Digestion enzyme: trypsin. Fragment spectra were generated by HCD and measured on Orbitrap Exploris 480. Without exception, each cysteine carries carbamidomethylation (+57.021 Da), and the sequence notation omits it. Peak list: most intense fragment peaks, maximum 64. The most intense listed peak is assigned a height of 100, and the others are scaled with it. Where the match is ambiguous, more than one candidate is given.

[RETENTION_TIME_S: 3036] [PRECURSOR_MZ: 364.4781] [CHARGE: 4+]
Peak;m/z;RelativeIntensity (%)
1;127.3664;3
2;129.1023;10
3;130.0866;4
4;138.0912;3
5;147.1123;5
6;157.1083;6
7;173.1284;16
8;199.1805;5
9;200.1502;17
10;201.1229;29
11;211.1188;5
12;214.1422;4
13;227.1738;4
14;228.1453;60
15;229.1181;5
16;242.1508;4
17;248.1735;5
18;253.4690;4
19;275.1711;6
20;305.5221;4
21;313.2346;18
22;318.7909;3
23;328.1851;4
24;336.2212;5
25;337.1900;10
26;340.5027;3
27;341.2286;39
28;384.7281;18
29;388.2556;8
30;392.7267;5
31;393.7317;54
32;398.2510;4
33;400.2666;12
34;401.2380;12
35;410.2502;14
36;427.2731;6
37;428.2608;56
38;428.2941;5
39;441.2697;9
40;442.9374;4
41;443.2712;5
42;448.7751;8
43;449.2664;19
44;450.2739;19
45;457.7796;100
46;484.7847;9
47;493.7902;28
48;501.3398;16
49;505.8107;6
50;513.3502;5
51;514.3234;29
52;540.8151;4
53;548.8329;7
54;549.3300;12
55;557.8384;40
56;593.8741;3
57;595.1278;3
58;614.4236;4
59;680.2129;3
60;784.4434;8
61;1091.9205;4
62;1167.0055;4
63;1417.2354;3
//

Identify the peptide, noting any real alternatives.
RALSILNRIRDK, 0.99

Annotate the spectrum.
457.7796 y7^2
228.1453 b2
428.2608 b4
557.8384 y9^2
341.2286 b3
514.3234 y8^2
201.1229 internal LS
449.2664 y7-NH3^2
313.2346 a3
200.1502 a2
173.1284 internal LS-CO
410.2502 b4-H2O
400.2666 a4
401.2380 y6^2
549.3300 y9-NH3^2
129.1023 y1-H2O
448.7751 y7-H2O^2
784.4434 y6-NH3
548.8329 y9-H2O^2
505.8107 y8-NH3^2
199.1805 internal IL-CO
147.1123 y1
392.7267 y6-NH3^2
211.1188 b2-NH3
305.5221 y7^3
130.0866 y1-NH3
227.1738 internal IL

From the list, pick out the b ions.
b2, b3 and b4.

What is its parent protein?
Serine/threonine-protein kinase TOR (LOC113507623, A0A7E5WZH8), residues 2370 to 2381.